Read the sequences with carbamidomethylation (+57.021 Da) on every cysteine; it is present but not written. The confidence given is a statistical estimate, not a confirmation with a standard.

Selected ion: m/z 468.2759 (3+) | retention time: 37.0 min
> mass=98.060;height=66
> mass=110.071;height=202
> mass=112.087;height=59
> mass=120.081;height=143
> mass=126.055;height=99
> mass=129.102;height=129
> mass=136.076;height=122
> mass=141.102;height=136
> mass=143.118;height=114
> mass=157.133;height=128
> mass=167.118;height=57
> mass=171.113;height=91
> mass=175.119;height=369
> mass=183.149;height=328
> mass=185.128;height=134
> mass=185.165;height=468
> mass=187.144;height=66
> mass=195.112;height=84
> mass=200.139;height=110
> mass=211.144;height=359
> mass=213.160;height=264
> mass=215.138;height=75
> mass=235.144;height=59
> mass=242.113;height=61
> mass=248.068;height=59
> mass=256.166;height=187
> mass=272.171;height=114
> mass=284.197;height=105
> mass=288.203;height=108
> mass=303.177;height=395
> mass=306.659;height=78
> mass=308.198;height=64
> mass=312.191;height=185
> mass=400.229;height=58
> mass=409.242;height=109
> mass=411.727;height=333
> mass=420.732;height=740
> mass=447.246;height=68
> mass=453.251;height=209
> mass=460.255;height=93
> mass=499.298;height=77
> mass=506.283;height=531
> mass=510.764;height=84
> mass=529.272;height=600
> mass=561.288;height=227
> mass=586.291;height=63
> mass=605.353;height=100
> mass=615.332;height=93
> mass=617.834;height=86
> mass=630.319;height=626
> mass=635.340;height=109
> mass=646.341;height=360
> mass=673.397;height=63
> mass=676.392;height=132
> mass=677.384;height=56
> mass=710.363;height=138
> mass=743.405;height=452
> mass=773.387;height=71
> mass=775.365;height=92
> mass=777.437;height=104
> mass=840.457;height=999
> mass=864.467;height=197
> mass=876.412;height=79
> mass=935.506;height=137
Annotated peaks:
110.071: imm(H)
112.087: imm(R-NH3)
175.119: y1
185.165: a2
213.160: b2
256.166: internal-LAA
272.171: y2
284.197: b3
303.177: y5++
506.283: y4
605.353: y5
676.392: y6
777.437: y7
864.467: y8
935.506: y9
First choice: VLAALASTAVPHPR
Chance of being right: 0.99
Other candidates: none found
Formula: C63H107N19O17
Theoretical neutral mass: 1401.8092 Da
Bond coverage: 10 of 13
Protein match: Aminoglycoside phosphotransferase domain-containing protein (FRAAL3055, Q0RLA6)
Protein positions: 81-94
Species: Frankia alni
Neutral mass: 1401.806 Da
Order not fixed by the main ion series: V1-L2, A4-L5, P11-H12

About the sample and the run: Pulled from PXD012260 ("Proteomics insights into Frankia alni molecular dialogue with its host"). Organism: Frankia alni ACN14a. Sample conditions: strain: ACN14a. Digestion was done with trypsin. Analysis was carried out on Q Exactive.